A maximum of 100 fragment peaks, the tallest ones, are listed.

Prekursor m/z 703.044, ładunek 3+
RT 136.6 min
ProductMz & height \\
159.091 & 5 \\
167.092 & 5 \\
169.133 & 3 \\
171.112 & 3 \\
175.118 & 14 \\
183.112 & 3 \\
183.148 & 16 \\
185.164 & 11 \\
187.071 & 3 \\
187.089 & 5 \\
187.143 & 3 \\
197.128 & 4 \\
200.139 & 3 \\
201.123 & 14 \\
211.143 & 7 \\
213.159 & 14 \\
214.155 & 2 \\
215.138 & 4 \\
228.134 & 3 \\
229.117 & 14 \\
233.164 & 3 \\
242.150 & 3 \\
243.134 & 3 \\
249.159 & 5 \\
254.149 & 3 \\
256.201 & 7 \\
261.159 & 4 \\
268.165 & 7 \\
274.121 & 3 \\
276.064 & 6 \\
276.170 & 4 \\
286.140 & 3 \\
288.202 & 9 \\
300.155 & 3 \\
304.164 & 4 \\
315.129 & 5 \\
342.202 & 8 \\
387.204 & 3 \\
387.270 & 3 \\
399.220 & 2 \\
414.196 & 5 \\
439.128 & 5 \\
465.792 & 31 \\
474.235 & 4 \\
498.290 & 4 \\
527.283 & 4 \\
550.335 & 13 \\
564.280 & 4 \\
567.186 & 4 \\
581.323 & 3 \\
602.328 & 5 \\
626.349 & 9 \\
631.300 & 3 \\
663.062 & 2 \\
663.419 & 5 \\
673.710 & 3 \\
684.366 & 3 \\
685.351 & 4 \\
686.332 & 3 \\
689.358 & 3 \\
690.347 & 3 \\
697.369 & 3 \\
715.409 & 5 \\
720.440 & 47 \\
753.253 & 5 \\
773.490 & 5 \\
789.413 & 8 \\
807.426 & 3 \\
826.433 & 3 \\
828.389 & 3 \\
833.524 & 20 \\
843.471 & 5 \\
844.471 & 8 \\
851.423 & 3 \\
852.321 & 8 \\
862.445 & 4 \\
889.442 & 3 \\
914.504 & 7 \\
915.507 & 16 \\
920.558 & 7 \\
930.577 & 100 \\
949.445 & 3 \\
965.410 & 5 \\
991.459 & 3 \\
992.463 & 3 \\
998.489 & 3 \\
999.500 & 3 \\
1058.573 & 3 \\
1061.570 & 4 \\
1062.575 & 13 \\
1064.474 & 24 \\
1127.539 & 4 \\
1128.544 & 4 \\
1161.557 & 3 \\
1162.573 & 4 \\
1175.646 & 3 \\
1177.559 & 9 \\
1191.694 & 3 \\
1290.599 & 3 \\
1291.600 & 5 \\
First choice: VIVGEQYC[Carbamidomethyl]DIPLGLYVIR
Probability: 99%
Molecular formula: C97H155N23O27S
Theoretical neutral mass: 2106.1183 Da
Explained intensity: 60%
Backbone bonds with an ion: 14 of 17
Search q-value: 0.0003
What each peak is: [(171.11, "internal LG"), (175.12, "y1+"), (183.15, "internal IP-CO"), (185.16, "a2+"), (187.07, "internal GE"), (201.12, "internal DI-CO"), (211.14, "internal IP"), (213.16, "b2+"), (229.12, "internal DI"), (268.17, "internal PLG"), (276.06, "internal C[Carbamidomethyl]D"), (286.14, "internal VGE"), (288.20, "y2+"), (315.13, "internal GEQ"), (387.27, "y3+"), (399.22, "internal IVGE"), (414.20, "internal VGEQ"), (439.13, "internal YC[Carbamidomethyl]D"), (465.79, "y8++"), (498.29, "b5+"), (550.34, "y4+"), (567.19, "internal QYC[Carbamidomethyl]D"), (626.35, "b6+"), (663.42, "y5+"), (697.37, "precursor-NH3+++"), (720.44, "y6+"), (789.41, "b7+"), (833.52, "y7+"), (889.44, "y15-H2O++"), (930.58, "y8+"), (949.45, "b8+"), (1064.47, "b9+"), (1177.56, "b10+")]

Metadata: The sample was obtained from Arabidopsis thaliana. Peptides were produced with trypsin as the protease.